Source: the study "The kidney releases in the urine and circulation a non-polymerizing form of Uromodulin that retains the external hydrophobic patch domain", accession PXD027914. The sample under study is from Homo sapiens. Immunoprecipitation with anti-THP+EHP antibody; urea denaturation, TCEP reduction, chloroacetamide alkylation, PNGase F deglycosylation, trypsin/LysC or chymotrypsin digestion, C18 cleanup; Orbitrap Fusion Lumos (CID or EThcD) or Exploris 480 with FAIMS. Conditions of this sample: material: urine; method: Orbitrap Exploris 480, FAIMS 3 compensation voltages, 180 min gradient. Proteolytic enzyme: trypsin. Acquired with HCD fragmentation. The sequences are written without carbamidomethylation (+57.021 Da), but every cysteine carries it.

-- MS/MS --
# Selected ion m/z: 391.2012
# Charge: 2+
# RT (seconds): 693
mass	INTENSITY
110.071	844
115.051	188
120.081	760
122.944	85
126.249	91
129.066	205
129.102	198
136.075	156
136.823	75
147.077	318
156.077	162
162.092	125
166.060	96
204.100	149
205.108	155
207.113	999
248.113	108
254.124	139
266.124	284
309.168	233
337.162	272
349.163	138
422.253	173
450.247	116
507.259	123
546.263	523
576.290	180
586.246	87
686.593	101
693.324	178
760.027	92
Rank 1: AGAHLQGGA
Chance of being right: 98%
PTMs: none; Theoretical neutral mass: 780.3879 Da; Precursor mass error: -0.0 ppm; Intensity explained: 35%; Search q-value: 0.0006; Protein's organism: Homo sapiens; Residues the ladder does not order: A1-G2, A3-H4, G8-A9
Interpreted peaks: {"110.071": "imm(H)", "129.066": "b2", "147.077": "y2", "204.100": "y3", "266.124": "int. GAH", "309.168": "a4", "337.162": "b4", "422.253": "a5", "450.247": "b5"}